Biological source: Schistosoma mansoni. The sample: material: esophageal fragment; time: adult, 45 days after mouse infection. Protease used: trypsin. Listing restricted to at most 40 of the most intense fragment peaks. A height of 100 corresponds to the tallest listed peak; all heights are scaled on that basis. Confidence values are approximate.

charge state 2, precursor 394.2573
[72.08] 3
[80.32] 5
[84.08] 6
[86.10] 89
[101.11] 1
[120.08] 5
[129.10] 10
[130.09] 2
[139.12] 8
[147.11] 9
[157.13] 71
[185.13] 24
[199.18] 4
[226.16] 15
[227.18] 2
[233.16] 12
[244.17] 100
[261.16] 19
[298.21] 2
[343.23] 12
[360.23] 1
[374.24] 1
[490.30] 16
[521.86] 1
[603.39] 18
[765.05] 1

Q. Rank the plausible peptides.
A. ALLFVPK
Assignment confidence: 0.99
Alternative assignments: none found

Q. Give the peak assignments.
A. 147.11: y1, 244.17: y2, 343.23: y3, 490.30: y4, 603.39: y5, 185.13: b2, 298.21: b3, 129.10: y1-18, 130.09: y1-17, 226.16: y2-18, 157.13: a2, 199.18: int. LL-28, 227.18: int. LL, 233.16: int. LF-28, 261.16: int. LF, 360.23: int. LFV, 374.24: int. LLF, 72.08: imm V, 84.08: imm K-17, 86.10: imm L/I, 101.11: imm K, 120.08: imm F

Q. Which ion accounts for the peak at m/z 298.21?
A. The peak at m/z 298.21 is assigned to b3, which represents the first 3 residues (ALL), charge 1+.

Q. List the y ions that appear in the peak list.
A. y1, y2, y3, y4 and y5.

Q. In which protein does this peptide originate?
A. Putative heat shock protein (A0A3Q0KHG3), residues 325 to 331; it is shared, with other genes numbering 1.